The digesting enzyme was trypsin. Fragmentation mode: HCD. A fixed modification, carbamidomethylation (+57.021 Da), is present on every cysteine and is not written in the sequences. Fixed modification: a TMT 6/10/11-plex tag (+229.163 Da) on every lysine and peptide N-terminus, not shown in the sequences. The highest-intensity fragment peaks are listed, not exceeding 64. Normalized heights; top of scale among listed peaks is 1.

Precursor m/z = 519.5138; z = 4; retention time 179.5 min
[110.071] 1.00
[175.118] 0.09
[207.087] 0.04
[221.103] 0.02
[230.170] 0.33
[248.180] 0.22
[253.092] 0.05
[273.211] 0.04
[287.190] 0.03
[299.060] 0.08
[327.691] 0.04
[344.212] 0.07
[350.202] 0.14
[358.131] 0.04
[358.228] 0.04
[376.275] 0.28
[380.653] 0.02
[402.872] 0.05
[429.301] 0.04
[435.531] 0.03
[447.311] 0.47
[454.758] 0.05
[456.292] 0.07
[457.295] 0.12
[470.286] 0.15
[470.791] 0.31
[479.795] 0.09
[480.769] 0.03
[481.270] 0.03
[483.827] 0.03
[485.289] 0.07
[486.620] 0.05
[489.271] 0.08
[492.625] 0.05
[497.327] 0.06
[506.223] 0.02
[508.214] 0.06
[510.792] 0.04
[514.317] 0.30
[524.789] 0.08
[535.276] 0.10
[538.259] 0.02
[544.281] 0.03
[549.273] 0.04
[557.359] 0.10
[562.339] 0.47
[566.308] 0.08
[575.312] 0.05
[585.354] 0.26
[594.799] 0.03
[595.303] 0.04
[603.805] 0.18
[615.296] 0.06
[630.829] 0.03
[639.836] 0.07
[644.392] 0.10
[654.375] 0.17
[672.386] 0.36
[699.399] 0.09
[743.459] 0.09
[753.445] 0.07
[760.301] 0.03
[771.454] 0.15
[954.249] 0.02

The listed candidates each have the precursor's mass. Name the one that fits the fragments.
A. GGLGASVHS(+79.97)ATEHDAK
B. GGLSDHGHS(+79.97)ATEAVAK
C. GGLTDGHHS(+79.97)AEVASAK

Option A: GGLGASVHS(+79.97)ATEHDAK. b and y ions with a match: 15 for A, 5 for B and 5 for C.

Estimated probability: 99%
Fragment annotation:
m/z 110.071: H immonium
m/z 562.339: y3
m/z 447.311: y2
m/z 672.386: b6
m/z 230.170: cleaved tag
m/z 514.317: b4
m/z 376.275: y1
m/z 585.354: b5
m/z 603.805: y9-H3PO4^2
m/z 654.375: b6-H2O
m/z 771.454: b7
m/z 350.202: y4^2
m/z 457.295: b3
m/z 557.359: a5
m/z 535.276: y8-H3PO4^2
m/z 644.392: a6
m/z 699.399: y4
m/z 743.459: a7
m/z 489.271: b9-H3PO4^2
m/z 524.789: b10-H3PO4^2
m/z 639.836: b12-H3PO4^2
m/z 344.212: b2
m/z 753.445: b7-H2O
m/z 615.296: b11-H2O^2
m/z 454.758: b8^2
m/z 253.092: HD internal
m/z 575.312: b11-H3PO4^2
m/z 429.301: a3
m/z 435.531: y9^3
m/z 287.190: b1
m/z 538.259: b9^2